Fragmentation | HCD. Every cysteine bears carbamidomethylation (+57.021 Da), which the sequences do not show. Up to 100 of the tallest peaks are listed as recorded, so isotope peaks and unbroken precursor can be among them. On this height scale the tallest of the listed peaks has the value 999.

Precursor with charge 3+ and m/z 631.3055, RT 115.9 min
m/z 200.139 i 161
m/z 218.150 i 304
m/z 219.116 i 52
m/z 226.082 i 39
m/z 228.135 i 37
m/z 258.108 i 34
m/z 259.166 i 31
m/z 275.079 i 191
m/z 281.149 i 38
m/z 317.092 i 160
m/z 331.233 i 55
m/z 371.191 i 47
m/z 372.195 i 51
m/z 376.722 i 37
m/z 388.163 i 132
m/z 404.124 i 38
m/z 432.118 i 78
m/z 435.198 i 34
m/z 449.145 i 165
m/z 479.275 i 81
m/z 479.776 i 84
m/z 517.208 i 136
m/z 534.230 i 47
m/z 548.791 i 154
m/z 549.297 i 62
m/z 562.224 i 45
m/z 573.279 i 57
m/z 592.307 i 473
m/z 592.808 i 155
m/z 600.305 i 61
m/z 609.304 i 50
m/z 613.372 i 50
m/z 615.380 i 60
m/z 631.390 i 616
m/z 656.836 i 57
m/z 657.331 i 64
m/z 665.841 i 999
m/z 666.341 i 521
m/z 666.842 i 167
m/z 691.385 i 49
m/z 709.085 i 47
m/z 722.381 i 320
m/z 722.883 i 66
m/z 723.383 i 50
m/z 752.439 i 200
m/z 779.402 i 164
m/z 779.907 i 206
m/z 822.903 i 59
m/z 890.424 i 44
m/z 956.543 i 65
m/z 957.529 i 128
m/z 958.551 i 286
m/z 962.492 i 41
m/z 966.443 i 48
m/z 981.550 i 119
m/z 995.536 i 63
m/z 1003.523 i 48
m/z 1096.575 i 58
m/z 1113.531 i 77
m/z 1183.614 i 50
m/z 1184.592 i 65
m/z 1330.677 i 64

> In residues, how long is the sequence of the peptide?
Length: 18 residues.

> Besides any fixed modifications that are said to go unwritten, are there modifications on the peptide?
No modifications to list.

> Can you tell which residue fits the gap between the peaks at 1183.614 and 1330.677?
Difference 147.063, in line with phenylalanine (F) (residue mass 147.068).

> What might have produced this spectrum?
SSCNIFSTQDHAAAAIAK
Match confidence: 99%

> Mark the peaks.
200.14: y2-H2O | 218.15: y2 | 228.14: internal-NI | 275.08: internal-CN | 317.09: b3-H2O | 331.23: y3 | 376.72: y8++ | 388.16: internal-CNI | 432.12: b4-NH3 | 449.15: b4 | 534.23: a5 | 548.79: y11++ | 549.30: y11++ M+1 | 562.22: b5 | 573.28: y16+++ | 592.31: y12++ | 592.81: y12++ M+1 | 615.38: y7 | 656.84: y13-H2O++ | 657.33: y13-NH3++ | 665.84: y13++ | 666.34: y13++ M+1 | 666.84: y13++ M+2 | 722.38: y14++ | 722.88: y14++ M+1 | 723.38: y14++ M+2 | 752.44: y8 | 779.40: y15++ | 779.91: y15++ M+1 | 995.54: y10 | 1096.58: y11 | 1183.61: y12 | 1330.68: y13